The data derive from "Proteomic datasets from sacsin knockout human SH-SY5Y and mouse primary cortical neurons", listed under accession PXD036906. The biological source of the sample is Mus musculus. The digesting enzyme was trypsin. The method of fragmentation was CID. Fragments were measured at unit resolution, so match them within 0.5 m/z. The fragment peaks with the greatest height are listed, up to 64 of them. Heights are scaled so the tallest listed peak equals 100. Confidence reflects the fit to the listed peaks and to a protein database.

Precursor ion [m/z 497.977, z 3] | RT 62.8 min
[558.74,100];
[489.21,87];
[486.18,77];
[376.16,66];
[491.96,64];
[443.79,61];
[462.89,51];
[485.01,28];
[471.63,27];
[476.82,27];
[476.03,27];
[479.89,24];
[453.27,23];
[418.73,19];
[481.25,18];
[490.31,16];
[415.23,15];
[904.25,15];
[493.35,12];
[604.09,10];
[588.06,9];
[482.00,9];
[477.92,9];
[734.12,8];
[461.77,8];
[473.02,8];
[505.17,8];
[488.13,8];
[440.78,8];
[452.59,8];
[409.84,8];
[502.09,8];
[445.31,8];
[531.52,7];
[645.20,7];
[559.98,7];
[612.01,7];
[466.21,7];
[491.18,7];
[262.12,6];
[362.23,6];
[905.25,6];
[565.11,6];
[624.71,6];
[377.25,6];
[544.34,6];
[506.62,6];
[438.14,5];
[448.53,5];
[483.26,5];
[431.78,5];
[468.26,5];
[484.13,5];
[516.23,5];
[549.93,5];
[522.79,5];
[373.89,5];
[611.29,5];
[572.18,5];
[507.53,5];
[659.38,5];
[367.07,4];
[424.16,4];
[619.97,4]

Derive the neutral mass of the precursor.
1490.909 Da. Working: subtract the proton mass 1.00728 from the m/z, then multiply by 3.

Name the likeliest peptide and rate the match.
{"(tmt)-TIQSSTGVIK(tmt)": "very high, 99%"}

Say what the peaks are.
376.16 y1, 377.25 y1 isotope, 415.23 b6-H2O++, 443.79 b7-H2O++, 489.21 y2, 490.31 y2 isotope, 491.96 prec-H2O+++, 493.35 b8-H2O++, 558.74 b9++, 572.18 b3, 588.06 y3, 645.20 y4, 659.38 b4, 904.25 b7, 905.25 b7 isotope

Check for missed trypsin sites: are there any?
No missed cleavages.

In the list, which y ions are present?
y1, y2, y3 and y4.